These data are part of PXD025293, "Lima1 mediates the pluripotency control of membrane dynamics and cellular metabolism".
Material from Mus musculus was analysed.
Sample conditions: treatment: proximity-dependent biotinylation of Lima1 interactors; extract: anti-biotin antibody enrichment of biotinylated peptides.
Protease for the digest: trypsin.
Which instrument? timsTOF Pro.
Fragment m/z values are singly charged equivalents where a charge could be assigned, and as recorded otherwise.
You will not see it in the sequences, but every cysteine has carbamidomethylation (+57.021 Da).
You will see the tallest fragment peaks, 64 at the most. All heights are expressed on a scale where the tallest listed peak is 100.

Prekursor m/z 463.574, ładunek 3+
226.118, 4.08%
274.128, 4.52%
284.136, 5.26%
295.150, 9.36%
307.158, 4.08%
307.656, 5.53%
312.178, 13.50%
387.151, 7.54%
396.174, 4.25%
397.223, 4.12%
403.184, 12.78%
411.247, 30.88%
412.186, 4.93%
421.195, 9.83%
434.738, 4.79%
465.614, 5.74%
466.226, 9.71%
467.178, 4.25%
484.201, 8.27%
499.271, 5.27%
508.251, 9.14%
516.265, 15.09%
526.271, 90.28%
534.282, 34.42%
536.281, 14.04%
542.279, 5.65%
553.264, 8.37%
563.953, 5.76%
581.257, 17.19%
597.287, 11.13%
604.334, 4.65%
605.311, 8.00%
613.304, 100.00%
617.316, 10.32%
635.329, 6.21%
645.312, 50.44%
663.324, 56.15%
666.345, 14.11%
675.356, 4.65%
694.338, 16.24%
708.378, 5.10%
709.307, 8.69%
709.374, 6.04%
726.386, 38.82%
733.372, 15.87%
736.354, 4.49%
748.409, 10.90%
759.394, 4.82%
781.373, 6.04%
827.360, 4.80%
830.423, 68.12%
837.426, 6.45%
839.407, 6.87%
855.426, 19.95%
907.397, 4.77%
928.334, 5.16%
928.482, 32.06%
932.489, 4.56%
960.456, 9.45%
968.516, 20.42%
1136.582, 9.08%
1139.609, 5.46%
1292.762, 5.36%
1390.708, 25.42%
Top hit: HPWLELSDVHR, probability 99%
Backbone bonds with an ion: 7 of 10 | Neutral mass: 1387.700 Da
Explained peaks:
| m/z | ion |
|---|---|
| 295.150 | y(2)-NH3 |
| 307.158 | y(5)^2 |
| 312.178 | y(2) |
| 397.223 | int(PWL) |
| 403.184 | b(3)-H2O |
| 411.247 | y(3) |
| 421.195 | b(3) |
| 516.265 | b(4)-H2O |
| 526.271 | y(4) |
| 534.282 | b(4) |
| 613.304 | y(5) |
| 617.316 | y(10)-H2O^2 |
| 635.329 | a(5) |
| 645.312 | b(5)-H2O |
| 663.324 | b(5) |
| 708.378 | y(6)-H2O |
| 709.374 | y(6)-NH3 |
| 726.386 | y(6) |
| 837.426 | y(7)-H2O |
| 855.426 | y(7) |
| 960.456 | b(8)-H2O |
| 968.516 | y(8) |
| 1136.582 | y(9)-H2O |